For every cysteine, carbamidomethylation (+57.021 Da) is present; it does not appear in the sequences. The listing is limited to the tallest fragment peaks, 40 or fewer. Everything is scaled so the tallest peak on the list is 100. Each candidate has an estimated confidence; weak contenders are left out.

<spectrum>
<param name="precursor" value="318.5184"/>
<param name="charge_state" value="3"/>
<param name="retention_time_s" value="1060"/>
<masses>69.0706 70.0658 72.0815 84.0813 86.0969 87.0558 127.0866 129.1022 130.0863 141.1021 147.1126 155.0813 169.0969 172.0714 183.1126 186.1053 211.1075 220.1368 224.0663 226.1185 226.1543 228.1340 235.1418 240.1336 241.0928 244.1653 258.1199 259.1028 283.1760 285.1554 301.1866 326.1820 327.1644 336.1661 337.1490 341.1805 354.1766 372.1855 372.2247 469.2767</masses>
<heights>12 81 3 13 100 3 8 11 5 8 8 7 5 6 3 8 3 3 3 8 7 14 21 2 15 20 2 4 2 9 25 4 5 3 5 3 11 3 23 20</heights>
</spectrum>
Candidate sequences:
1. INGSIPAGPK (secure, 99%)
PTMs: none | Monoisotopic mass: 952.5342 Da | Error: -0.8 ppm | Bond coverage: 8 of 9 | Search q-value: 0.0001 | Protein: NAD-dependent protein deacylase sirtuin-6 (SIRT6, Q8N6T7)
Peak assignments: 70.0658 [imm. P]; 84.0813 [imm. K-NH3]; 86.0969 [imm. L/I]; 87.0558 [imm. N]; 127.0866 [internal GP-CO]; 129.1022 [y1-H2O]; 130.0863 [y1-NH3]; 141.1021 [internal PA-CO]; 147.1126 [y1]; 155.0813 [internal GP]; 169.0969 [internal PA]; 172.0714 [internal NG]; 211.1075 [b2-NH3]; 226.1185 [internal PAG]; 226.1543 [y2-H2O]; 228.1340 [b2]; 235.1418 [y5(2+)]; 241.0928 [internal NGS-H2O]; 244.1653 [y2]; 259.1028 [internal NGS]; 283.1760 [y3-H2O]; 285.1554 [b3]; 301.1866 [y3]; 354.1766 [b4-H2O]; 372.1855 [b4]; 372.2247 [y4]; 469.2767 [y5]

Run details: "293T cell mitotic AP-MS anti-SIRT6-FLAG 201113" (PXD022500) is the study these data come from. Sample: Homo sapiens. Proteolysis was carried out with trypsin. How were the spectra acquired? On Q Exactive HF, using HCD.